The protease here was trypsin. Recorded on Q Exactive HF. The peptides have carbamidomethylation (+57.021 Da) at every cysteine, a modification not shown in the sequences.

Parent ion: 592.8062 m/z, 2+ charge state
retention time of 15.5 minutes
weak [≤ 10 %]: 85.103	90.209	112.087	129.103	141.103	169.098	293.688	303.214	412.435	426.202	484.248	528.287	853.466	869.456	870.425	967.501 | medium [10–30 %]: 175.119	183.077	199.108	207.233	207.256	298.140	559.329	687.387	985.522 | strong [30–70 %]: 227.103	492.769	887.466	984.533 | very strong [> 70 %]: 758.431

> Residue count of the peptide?
10 residues long.

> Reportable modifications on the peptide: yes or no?
Yes. What should be reported: acetylation on the N-terminus.

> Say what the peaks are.
175.12 -> y1 +R, 303.21 -> y2 +K, 559.33 -> y4 +QQ, 687.39 -> y5 +Q, 758.43 -> y6 +A, 887.47 -> y7 +E, 984.53 -> y8 +P, 492.77 -> y8++, 528.29 -> y9++ +A, 298.14 -> b3 +[Acetyl]-SAP, 869.46 -> y7-H2O, 967.50 -> y8-NH3, 484.25 -> y8-NH3++, 183.08 -> b2-H2O, 141.10 -> AP-CO internal, 169.10 -> AP internal, 199.11 -> PE-CO internal, 227.10 -> PE internal, 112.09 -> immonium R-NH3

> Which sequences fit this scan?
- [Acetyl]-SAPEAQQQKR [secure, 99%]

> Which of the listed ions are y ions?
y1, y2, y4, y5, y6, y7, y8 and y9.